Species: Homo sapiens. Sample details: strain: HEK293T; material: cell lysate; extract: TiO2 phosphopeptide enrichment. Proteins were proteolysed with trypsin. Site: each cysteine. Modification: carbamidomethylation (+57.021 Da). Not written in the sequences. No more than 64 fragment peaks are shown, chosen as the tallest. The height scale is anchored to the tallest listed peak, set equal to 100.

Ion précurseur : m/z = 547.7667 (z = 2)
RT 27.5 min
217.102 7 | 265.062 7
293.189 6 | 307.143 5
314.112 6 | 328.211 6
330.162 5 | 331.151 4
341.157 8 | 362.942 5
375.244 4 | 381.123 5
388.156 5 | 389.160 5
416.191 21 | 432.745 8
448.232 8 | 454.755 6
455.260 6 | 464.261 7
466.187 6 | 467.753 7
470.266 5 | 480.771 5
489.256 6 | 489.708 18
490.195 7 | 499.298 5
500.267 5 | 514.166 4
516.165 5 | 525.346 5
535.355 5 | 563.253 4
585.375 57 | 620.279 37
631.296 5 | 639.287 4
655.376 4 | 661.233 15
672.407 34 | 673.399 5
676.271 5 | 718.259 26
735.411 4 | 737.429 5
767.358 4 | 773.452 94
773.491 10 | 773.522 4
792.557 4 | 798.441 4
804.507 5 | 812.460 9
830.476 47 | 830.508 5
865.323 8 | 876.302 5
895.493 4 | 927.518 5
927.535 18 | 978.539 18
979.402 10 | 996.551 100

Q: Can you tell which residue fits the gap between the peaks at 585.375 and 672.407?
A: Subtraction gives 87.032, which matches the residue mass of serine (S) (87.032).

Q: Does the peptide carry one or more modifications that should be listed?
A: Yes - phosphorylation on S1.

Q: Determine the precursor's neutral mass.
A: Neutral mass = 2 × (m/z − 1.00728) = 1093.519 Da.

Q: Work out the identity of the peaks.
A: 585.38 [y5], 293.19 [y5^2+], 672.41 [y6], 773.45 [y7], 830.48 [y8], 927.52 [y9], 464.26 [y9^2+], 265.06 [b2], 655.38 [y6-NH3], 812.46 [y8-H2O], 455.26 [y9-H2O^2+], 735.41 [b8-H3PO4]

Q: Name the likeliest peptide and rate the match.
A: S[Phospho]PGTSPLLSR
Est. probability: 99%
Close rivals: none

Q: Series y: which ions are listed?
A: y5, y6, y7, y8 and y9.

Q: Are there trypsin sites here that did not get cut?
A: It has none.